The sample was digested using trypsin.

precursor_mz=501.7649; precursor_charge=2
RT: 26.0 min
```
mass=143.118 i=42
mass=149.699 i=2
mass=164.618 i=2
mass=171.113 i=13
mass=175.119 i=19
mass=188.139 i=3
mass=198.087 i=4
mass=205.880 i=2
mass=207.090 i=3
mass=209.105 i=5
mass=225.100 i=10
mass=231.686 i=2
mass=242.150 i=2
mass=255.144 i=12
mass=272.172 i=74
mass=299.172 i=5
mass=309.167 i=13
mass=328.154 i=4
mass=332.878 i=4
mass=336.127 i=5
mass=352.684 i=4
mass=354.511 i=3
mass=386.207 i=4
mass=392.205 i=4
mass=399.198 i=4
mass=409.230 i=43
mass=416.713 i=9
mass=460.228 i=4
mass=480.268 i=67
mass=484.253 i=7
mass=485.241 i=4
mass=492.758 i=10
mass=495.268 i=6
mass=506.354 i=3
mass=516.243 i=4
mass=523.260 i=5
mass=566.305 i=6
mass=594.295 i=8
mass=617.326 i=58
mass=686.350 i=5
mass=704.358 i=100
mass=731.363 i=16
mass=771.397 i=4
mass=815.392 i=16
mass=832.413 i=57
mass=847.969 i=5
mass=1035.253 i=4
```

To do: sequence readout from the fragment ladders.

The 2+ precursor at m/z 501.7649 corresponds to a neutral mass of 1001.515 Da.

Series: y; read from: C-terminus; start: water plus a proton (19.018):
y1 175.119: +156.101 = R
y2 272.172: +97.053 = P
y3 409.230: +137.058 = H
y4 480.268: +71.038 = A
y5 617.326: +137.058 = H
y6 704.358: +87.032 = S
y7 832.413: +128.055 = Q
Subtract the last y ion from the whole peptide (MH+): 170.11 = possibly A + V, or G + L/I

b ladder as read from the N-terminus, with a proton (1.007) as the base:
b2 171.113: +170.106 = possibly A + V, or G + L/I
b3 299.172: +128.059 = Q
b4 386.207: +87.035 = S
b5 523.260: +137.053 = H
b6 594.295: +71.035 = A
b7 731.363: +137.068 = H
How far from the last b ion to MH+ minus water? 253.15 = possibly P + R

Combined: [170.106 Da]QSHAHPR. These steps give only the mass of each gap.

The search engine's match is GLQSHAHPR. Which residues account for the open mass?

Gap 170.106 -> GL (170.106)
Total: 1001.516 Da calculated, 1001.515 Da from the precursor.

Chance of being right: 99%
Matched peaks:
143.118: a2
171.113: b2
175.119: y1
207.090: internal-SH-H2O
209.105: internal-HA
225.100: internal-SH
242.150: internal-LQ
255.144: y2-NH3
272.172: y2
299.172: b3
309.167: y5++
352.684: y6++
386.207: b4
392.205: y3-NH3
409.230: y3
416.713: y7++
480.268: y4
492.758: p-H2O++
495.268: a5
523.260: b5
566.305: a6
594.295: b6
617.326: y5
686.350: y6-H2O
704.358: y6
731.363: b7
815.392: y7-NH3
832.413: y7